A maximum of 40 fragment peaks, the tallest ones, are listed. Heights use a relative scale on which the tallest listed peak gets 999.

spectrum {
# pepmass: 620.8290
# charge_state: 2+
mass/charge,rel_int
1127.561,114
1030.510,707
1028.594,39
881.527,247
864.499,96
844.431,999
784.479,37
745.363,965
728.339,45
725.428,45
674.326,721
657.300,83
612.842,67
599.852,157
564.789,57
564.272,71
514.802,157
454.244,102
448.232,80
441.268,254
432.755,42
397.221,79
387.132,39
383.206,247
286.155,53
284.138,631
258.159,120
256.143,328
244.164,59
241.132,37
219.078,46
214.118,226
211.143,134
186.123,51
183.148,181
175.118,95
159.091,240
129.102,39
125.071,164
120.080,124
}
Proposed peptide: IPWVAPEC(+57.02)LR (secure, 99%)
Mods: carbamidomethylation on C8
Formula: C57H89N15O14S
Precursor mass error: +0.0 ppm
Intensity explained: 75%
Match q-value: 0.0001
Protein: Tyrosine-protein kinase JAK3 (JAK3, P52333)
Position in protein: 688-697
Taxon: Homo sapiens
Stretches of unproven order: P6-E7, C8-L9
Fragment annotation: {"y7": 844.431, "y6": 745.363, "y5": 674.326, "y8": 1030.510, "int(PW)": 284.138, "int(PW-CO)": 256.143, "int(PWV)": 383.206, "immonium W": 159.091, "a2": 183.148, "b2": 211.143, "int(WV-CO)": 258.159, "y9": 1127.561, "int(PWVA)": 454.244, "y1": 175.118, "y5-NH3": 657.300, "y3": 448.232, "b3": 397.221, "int(WV)": 286.155, "y6-NH3": 728.339, "int(PEC(+57.02))": 387.132}

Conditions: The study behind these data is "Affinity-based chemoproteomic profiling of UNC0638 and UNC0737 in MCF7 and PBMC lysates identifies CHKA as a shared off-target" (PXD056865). The origin of the sample is Homo sapiens. Conditions of this sample: strain: peripheral blood mononuclear cells; material: whole cell lysate; extract: affinity pull-down on immobilised UNC0965 (biotinylated UNC0638). Cleavage enzyme: trypsin. Instrument used: Q Exactive. The software merged each recognised isotope cluster into one peak at charge 1.